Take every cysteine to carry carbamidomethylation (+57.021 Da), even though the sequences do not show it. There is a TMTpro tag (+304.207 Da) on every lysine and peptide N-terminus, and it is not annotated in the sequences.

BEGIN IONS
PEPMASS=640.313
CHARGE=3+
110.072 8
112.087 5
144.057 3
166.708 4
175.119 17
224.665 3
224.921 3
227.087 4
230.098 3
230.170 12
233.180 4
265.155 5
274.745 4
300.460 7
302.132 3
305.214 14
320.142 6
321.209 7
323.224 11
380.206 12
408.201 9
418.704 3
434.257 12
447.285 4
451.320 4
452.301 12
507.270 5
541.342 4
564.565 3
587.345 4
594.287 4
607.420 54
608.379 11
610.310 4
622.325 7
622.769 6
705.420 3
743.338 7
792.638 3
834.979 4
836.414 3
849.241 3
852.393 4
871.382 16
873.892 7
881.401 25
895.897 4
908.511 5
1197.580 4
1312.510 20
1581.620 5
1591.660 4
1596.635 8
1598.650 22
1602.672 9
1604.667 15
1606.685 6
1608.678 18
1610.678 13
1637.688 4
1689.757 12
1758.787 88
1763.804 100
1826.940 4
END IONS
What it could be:
  ECQCEGEDKR (prob. 99%)
Modifications: only the fixed ones | Chemical formula: C64[13C]14H129N19[15N]4O28S2 | Monoisotopic mass: 1917.9170 Da | Explained intensity: 21% | Bond coverage: 6 of 9 | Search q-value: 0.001 | Source protein: Lysophospholipase D GDPD1 isoform X1 (GDPD1, A0A9F5J074) | Location: 159-168 | Measured neutral mass: 1917.917 Da
Annotated peaks: 607.420 y2, 1312.510 b8, 175.119 y1, 305.214 cleaved tag, 434.257 b1, 743.338 y9^2, 112.087 immonium R-NH3, 908.511 y5, 1197.580 y7, 594.287 b2, 705.420 y3-NH3

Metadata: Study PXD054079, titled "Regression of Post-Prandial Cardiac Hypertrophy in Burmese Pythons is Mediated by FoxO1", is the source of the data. Sample origin: Python bivittatus. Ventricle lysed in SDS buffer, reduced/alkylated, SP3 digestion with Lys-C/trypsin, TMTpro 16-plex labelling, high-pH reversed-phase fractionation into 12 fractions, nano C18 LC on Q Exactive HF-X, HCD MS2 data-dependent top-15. Conditions of this sample: material: heart ventricle tissue; mixed: pooled feeding timepoints (TMT multiplex). Protein digestion was performed with trypsin. Instrument for these spectra: Q Exactive HF-X. The software merged each recognised isotope cluster into one peak at charge 1.